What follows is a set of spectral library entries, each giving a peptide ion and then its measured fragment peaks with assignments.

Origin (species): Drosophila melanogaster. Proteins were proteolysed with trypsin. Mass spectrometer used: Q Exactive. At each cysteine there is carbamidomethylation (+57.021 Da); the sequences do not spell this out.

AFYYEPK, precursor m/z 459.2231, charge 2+
<peaks>
120.081 : 1000 (imm F)
129.102 : 253 (y1-H2O)
130.086 : 85 (y1-NH3)
136.076 : 289 (imm Y)
141.065 : 51
147.113 : 185 (y1)
157.133 : 113
158.092 : 43
159.076 : 287
175.119 : 242
185.128 : 42
187.071 : 256
191.118 : 657 (a2)
197.129 : 45
201.123 : 77
203.103 : 50
215.139 : 164
219.113 : 103 (b2)
226.154 : 164 (y2-H2O)
243.133 : 115
244.165 : 710 (y2)
246.156 : 260
283.142 : 37
299.140 : 82 (int. YY-CO)
322.187 : 70
327.132 : 35 (int. YY)
355.197 : 167 (y3-H2O)
375.197 : 88
488.285 : 406
513.775 : 55
522.279 : 52
522.783 : 126
536.271 : 74 (y4)
599.316 : 69
615.829 : 48
617.326 : 583
631.352 : 41
699.339 : 280 (y5)
728.445 : 316
730.407 : 305
</peaks>
Chance of being right: 95%